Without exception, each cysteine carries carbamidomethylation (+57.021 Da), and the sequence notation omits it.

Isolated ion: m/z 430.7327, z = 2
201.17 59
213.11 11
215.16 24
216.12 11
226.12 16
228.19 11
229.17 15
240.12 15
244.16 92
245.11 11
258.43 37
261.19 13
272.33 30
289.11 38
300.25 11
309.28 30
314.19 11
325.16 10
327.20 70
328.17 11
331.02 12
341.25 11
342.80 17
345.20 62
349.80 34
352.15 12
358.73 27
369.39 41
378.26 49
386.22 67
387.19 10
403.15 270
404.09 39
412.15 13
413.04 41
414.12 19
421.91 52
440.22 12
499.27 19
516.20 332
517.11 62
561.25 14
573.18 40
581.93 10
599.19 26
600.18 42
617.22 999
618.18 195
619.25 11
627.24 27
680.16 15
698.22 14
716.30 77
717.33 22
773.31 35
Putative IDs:
1. SGVTINNR [very strong]
Formula: C34H61N13O13; Intensity explained: 77%; Species: Bacillus subtilis; Neutral mass: 859.451 Da; Residues the ladder does not order: N7-R8
Peak annotations:
201.17 59 none
213.11 11 none
215.16 24 none
216.12 11 none
226.12 16 none
228.19 11 none
229.17 15 none
240.12 15 none
244.16 92 b3
245.11 11 none
258.43 37 none
261.19 13 none
272.33 30 none
289.11 38 y2
300.25 11 none
309.28 30 y5^2
314.19 11 none
325.16 10 none
327.20 70 b4-H2O
328.17 11 none
331.02 12 none
341.25 11 none
342.80 17 none
345.20 62 b4
349.80 34 none
352.15 12 none
358.73 27 y6^2
369.39 41 none
378.26 49 none
386.22 67 y3-NH3
387.19 10 y3-NH3 13C
403.15 270 y3
404.09 39 y3 13C
412.15 13 none
413.04 41 none
414.12 19 none
421.91 52 none
440.22 12 none
499.27 19 none
516.20 332 y4
517.11 62 y4 13C
561.25 14 none
573.18 40 none
581.93 10 none
599.19 26 y5-H2O
600.18 42 y5-NH3
617.22 999 y5
618.18 195 y5 13C
619.25 11 none
627.24 27 none
680.16 15 none
698.22 14 none
716.30 77 y6
717.33 22 y6 13C
773.31 35 y7

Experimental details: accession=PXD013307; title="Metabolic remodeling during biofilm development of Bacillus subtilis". Source organism: Bacillus subtilis subsp. subtilis NCIB 3610 = ATCC 6051 = DSM 10. Sample details: strain: NCIB 3610; material: pellicle biofilm cells; time: 32 h. The digesting enzyme was trypsin. The fragmentation method was HCD. The fragment scans are low resolution (about ±0.5 m/z).